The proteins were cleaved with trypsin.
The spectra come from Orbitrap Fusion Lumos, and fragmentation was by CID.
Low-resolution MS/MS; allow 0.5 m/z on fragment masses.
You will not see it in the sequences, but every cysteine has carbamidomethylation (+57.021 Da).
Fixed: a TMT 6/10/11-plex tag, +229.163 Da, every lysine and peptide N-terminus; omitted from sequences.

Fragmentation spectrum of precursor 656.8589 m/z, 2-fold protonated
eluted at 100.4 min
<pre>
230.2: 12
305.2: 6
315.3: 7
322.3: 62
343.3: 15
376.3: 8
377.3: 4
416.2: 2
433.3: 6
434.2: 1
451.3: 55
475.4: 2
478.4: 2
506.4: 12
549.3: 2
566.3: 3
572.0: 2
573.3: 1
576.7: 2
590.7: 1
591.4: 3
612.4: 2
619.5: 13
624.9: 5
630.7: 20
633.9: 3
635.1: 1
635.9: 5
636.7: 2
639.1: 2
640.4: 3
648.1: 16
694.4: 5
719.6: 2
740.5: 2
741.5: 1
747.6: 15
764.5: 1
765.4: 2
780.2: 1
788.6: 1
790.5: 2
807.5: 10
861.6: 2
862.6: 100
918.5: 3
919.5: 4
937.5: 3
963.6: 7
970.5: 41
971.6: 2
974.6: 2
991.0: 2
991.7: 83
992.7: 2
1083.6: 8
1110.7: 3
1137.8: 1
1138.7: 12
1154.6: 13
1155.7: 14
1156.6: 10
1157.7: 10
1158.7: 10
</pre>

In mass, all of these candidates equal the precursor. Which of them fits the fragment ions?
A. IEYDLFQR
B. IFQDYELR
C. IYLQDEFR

It is C, IYLQDEFR. b and y ions matched to peaks: 4 for A, 3 for B and 13 for C.

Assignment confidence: very high
Annotated peaks:
- 305.2: y2-NH3
- 315.3: a1
- 322.3: y2
- 343.3: b1
- 433.3: y3-H2O
- 451.3: y3
- 506.4: b2
- 566.3: y4
- 591.4: a3
- 619.5: b3
- 648.1: precursor-H2O^2
- 694.4: y5
- 747.6: b4
- 807.5: y6
- 862.6: b5
- 963.6: a6
- 970.5: y7
- 971.6: y7+i
- 991.7: b6
- 992.7: b6+i
- 1110.7: a7
- 1138.7: b7